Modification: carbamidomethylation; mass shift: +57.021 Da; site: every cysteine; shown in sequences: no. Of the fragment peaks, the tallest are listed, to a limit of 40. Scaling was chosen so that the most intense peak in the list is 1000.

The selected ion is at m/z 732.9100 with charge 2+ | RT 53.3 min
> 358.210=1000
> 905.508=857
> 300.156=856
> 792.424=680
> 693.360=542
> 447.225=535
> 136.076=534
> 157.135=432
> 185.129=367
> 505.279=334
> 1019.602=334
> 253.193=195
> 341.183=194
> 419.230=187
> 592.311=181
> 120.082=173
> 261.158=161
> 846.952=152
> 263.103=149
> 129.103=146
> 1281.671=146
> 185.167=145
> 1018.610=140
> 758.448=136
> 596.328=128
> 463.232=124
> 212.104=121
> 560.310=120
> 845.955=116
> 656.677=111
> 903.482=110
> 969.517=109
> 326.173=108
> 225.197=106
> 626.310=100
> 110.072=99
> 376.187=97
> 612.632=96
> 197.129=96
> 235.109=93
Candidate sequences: {"ALDFILVTSFPNK": 0.99}
Monoisotopic mass: 1463.8024 Da
Precursor mass error: +2.1 ppm
Intensity explained: 70%
Bonds covered: 10 of 12
Species: Homo sapiens
Measured neutral mass: 1463.805 Da
Order taken from the database: A1-L2, N12-K13
Assigned peaks: 261.158: y2, 358.210: y3, 505.279: y4, 592.311: y5, 693.360: y6, 792.424: y7, 905.508: y8, 185.129: b2, 300.156: b3, 447.225: b4, 560.310: b5, 129.103: y1-H2O, 341.183: y3-NH3, 157.135: a2, 419.230: a4, 212.104: int. PN, 235.109: int. SF, 263.103: int. DF, 376.187: int. LDF, 120.082: immonium F

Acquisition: The origin of the sample is Homo sapiens. Fragmentation: HCD.